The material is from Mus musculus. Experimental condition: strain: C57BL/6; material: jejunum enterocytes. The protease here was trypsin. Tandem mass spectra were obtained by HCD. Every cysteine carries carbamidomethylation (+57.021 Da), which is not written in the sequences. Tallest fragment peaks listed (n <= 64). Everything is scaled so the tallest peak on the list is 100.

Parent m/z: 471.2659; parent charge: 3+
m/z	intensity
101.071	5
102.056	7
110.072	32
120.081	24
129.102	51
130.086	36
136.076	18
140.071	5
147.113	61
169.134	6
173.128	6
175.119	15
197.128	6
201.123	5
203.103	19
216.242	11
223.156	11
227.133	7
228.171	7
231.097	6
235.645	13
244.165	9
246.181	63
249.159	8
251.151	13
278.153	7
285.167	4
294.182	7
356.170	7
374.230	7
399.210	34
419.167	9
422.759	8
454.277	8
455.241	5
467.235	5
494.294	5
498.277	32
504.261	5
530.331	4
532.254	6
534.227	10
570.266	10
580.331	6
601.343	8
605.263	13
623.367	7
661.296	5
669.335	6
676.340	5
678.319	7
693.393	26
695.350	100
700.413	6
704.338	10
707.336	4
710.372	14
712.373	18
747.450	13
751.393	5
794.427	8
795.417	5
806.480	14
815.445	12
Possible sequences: {"RQNVVDVFHAVK": "confident, 99%"}
Modified residues: none | Molecular formula: C63H102N20O17 | Species: Mus musculus
Peak identities: 147.11 [y(1)], 246.18 [y(2)], 454.28 [y(4)], 601.34 [y(5)], 700.41 [y(6)], 815.45 [y(7)], 285.17 [b(2)], 399.21 [b(3)], 498.28 [b(4)], 712.37 [b(6)], 129.10 [y(1)-H2O], 130.09 [y(1)-NH3], 228.17 [y(2)-H2O], 695.35 [b(6)-NH3], 356.17 [int. FHA], 455.24 [int. VFHA], 101.07 [Imm-Q], 110.07 [Imm-H], 120.08 [Imm-F]
Further peaks fit a co-eluting peptide: RFDDAVVQSDMK, charge 3, m/z 470.89; its peaks: 278.15 [y(2)], 534.23 [b(4)], 605.26 [b(5)], 704.34 [b(6)], 707.34 [y(6)]